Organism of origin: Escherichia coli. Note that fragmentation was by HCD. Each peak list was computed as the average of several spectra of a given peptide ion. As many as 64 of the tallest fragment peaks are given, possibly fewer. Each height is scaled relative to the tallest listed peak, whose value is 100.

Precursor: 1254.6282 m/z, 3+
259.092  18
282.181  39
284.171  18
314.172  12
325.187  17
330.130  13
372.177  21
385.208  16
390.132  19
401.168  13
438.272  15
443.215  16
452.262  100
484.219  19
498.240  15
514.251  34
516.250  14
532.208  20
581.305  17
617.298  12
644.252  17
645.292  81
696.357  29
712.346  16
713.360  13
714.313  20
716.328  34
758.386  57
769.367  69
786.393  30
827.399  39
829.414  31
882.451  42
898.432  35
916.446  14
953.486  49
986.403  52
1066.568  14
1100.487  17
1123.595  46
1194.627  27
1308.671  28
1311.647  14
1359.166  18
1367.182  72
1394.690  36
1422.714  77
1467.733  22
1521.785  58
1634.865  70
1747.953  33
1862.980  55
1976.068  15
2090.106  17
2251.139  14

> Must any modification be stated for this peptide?
Yes. Modification entry: carbamidomethylation on C15.

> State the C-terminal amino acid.
That is lysine (K).

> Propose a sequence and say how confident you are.
AAIEEMLASLPAEWC(cam)NIDILVNNAGLALGMEPAHK
Confidence: 99%

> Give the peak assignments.
284.171 -> y2, 452.262 -> y4, 581.305 -> y5, 712.346 -> y6, 769.367 -> y7, 882.451 -> y8, 953.486 -> y9, 1066.568 -> y10, 1123.595 -> y11, 1194.627 -> y12, 1308.671 -> y13, 1422.714 -> y14, 1521.785 -> y15, 1634.865 -> y16, 1747.953 -> y17, 1862.980 -> y18, 1976.068 -> y19, 2090.106 -> y20, 1367.182 -> y25^2, 385.208 -> b4, 514.251 -> b5, 645.292 -> b6, 829.414 -> b8, 916.446 -> b9, 898.432 -> b9-H2O, 617.298 -> a6, 259.092 -> int. EE, 282.181 -> int. LPA, 314.172 -> int. AIE, 372.177 -> int. IEE, 390.132 -> int. EEM, 443.215 -> int. AIEE, 484.219 -> int. PAEW, 644.252 -> int. PAEWC(cam), 713.360 -> y6 M+1

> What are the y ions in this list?
y2, y4, y5, y6, y7, y8, y9, y10, y11, y12, y13, y14, y15, y16, y17, y18, y19, y20 and y25.